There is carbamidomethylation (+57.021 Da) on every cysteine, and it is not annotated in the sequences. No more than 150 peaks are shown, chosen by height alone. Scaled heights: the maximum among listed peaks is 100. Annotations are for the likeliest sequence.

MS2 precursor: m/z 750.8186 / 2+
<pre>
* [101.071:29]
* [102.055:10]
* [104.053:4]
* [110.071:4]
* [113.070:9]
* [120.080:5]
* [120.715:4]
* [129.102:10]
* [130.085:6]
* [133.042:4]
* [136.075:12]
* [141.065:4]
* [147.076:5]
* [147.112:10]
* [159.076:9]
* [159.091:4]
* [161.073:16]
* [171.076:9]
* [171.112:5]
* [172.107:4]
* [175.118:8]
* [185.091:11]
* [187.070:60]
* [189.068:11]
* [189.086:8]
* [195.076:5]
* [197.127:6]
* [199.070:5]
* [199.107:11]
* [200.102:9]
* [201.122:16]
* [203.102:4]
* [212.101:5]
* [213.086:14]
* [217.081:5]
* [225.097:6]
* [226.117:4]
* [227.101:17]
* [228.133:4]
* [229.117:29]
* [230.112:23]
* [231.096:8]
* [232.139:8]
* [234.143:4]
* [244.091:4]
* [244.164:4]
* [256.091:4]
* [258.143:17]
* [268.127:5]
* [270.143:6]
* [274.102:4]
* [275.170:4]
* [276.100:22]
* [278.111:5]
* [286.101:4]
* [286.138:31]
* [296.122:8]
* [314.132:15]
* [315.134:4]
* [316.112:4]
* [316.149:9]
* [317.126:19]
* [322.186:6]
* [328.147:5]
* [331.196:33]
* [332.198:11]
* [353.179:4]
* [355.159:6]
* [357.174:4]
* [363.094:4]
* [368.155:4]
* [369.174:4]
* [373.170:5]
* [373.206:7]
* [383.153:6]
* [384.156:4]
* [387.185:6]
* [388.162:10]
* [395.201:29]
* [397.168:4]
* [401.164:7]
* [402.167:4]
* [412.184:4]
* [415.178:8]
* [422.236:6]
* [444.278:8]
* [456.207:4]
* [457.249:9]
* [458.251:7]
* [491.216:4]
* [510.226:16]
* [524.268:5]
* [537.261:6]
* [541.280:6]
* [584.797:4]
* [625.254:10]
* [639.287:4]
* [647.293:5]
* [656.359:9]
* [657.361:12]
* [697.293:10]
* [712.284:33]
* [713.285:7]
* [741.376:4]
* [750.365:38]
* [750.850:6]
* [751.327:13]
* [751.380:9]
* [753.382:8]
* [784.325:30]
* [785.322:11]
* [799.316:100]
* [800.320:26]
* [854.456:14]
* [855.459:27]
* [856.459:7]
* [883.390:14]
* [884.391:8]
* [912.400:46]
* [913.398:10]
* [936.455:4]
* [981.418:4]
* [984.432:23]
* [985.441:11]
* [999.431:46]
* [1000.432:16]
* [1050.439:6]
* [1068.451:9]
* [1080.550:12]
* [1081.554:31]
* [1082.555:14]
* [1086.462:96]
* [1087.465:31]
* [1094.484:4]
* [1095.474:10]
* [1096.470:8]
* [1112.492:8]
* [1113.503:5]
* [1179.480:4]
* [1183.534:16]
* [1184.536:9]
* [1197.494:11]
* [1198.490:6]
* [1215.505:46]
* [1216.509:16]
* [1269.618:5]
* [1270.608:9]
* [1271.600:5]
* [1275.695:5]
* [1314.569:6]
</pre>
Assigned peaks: 175.118 = y1+ +R, 232.139 = y2+ +G, 395.201 = y3+ +Y, 510.226 = y4+ +D, 625.254 = y5+ +D, 712.284 = y6+ +S, 799.316 = y7+ +S, 912.400 = y8+ +L, 999.431 = y9+ +S, 1086.462 = y10+ +S, 1215.505 = y11+ +E, 1314.569 = y12+ +V, 187.070 = b2+ +GE, 286.138 = b3+ +V, 415.178 = b4+ +E, 981.418 = y9-H2O+, 491.216 = y9-H2O++, 1068.451 = y10-H2O+, 1197.494 = y11-H2O+, 268.127 = b3-H2O+, 397.168 = b4-H2O+, 159.076 = a2+, 258.143 = a3+, 387.185 = a4+, 189.086 = int(ES-CO), 199.070 = int(ES-H2O), 201.122 = int(SL), 217.081 = int(ES), 229.117 = int(EV), 316.149 = int(VES), 102.055 = E immonium, 136.075 = Y immonium, 713.285 = y6+ isotope, 800.320 = y7+ isotope, 913.398 = y8+ isotope, 1000.432 = y9+ isotope, 1087.465 = y10+ isotope, 1198.490 = y11-H2O+ isotope, 1216.509 = y11+ isotope
Interpretation: GEVESSLSSDDYGR - very likely
Chemical formula: C60H93N17O28
Calculated mass: 1499.6376 Da
Mass error: -10.0 ppm
Share of listed intensity explained: 46%
Backbone bonds with an ion: 12 of 13
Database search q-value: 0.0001
Source protein: Spectrin alpha chain, non-erythrocytic 1-like (LOC116308157, A0A6P8J9G7)
Protein positions: 1621-1634
Neutral mass: 1499.623 Da
Termini: one end was not made by the enzyme
Order not shown by the fragments: G1-E2

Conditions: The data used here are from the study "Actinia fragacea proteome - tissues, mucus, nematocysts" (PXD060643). Derived from Actinia fragacea. The sample: extract: SDT buffer protein extract, trypsin digest. Digestion enzyme: trypsin. Spectra were recorded on Q Exactive HF using HCD fragmentation.